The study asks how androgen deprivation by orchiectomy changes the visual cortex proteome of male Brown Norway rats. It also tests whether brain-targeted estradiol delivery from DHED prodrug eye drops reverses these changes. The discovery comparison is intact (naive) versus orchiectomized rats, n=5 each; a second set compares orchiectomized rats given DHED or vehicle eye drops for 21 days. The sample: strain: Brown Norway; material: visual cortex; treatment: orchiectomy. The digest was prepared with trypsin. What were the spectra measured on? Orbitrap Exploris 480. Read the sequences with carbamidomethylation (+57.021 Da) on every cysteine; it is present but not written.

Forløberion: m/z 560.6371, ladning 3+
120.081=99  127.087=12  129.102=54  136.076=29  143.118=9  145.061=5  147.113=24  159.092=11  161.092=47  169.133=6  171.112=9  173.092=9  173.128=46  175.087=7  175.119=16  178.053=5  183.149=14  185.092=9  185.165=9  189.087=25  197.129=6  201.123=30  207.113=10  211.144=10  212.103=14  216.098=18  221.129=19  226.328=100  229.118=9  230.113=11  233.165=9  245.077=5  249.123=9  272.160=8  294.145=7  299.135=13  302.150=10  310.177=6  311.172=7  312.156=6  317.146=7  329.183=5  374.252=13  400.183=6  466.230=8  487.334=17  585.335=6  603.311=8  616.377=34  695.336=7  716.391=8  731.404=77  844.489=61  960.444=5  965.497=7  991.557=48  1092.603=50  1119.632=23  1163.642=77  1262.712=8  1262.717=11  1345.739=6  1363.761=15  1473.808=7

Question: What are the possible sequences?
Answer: {"TSQTVATFLDELARK": 0.99}

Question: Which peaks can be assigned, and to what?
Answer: 120.081 is imm. F, 129.102 is y1-H2O, 143.118 is VA-CO internal, 147.113 is y1, 161.092 is a2, 171.112 is VA internal, 173.092 is AT internal, 173.128 is TV-CO internal, 189.087 is b2, 201.123 is TV internal, 212.103 is QT-H2O internal, 216.098 is SQ internal, 221.129 is TF-CO internal, 229.118 is LD internal, 230.113 is QT internal, 245.077 is DE internal, 249.123 is TF internal, 272.160 is TVA internal, 299.135 is b3-H2O, 311.172 is QTV-H2O internal, 317.146 is b3, 329.183 is QTV internal, 374.252 is y3, 400.183 is b4-H2O, 487.334 is y4, 616.377 is y5, 731.404 is y6, 844.489 is y7, 991.557 is y8, 1092.603 is y9, 1163.642 is y10, 1262.712 is y11, 1345.739 is y12-H2O, 1363.761 is y12, 1473.808 is y13-H2O

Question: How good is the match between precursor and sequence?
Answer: By calculation the m/z is 560.6369, which means an error of +0.3 ppm.

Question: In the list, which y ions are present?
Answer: y1, y3, y4, y5, y6, y7, y8, y9, y10, y11 and y12.